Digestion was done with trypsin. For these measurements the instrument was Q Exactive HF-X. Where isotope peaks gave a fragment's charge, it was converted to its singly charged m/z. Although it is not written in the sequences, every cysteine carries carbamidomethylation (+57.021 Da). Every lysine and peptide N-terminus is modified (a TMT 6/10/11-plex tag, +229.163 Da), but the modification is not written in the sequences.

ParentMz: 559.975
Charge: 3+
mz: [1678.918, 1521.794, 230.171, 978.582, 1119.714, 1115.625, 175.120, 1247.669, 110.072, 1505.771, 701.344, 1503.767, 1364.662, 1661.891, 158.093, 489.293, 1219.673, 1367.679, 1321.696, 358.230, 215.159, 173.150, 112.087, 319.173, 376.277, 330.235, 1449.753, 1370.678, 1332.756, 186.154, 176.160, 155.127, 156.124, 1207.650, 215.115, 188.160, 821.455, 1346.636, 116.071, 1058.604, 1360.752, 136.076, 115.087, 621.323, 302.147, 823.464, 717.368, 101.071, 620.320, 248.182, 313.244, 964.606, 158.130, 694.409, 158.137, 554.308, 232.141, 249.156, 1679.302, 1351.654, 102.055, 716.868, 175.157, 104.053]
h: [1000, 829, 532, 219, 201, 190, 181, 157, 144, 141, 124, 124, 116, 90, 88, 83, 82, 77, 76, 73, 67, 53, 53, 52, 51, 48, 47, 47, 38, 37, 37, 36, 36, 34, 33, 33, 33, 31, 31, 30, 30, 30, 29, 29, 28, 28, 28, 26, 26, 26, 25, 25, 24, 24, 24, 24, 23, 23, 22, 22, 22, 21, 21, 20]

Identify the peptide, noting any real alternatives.
* QNNDKGMISGR (confidence 99%)

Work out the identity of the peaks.
175.120 = y1, 232.141 = y2, 319.173 = y3, 620.320 = y6, 489.293 = y7²⁺, 358.230 = b1, 701.344 = b4, 1058.604 = b5, 1115.625 = b6, 158.093 = y1-NH3, 215.115 = y2-NH3, 302.147 = y3-NH3, 330.235 = a1, 101.071 = immonium Q, 104.053 = immonium M, 112.087 = immonium R-NH3, 230.171 = whole tag

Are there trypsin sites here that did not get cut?
1 found, after K5.

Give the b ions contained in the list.
b1, b4, b5 and b6.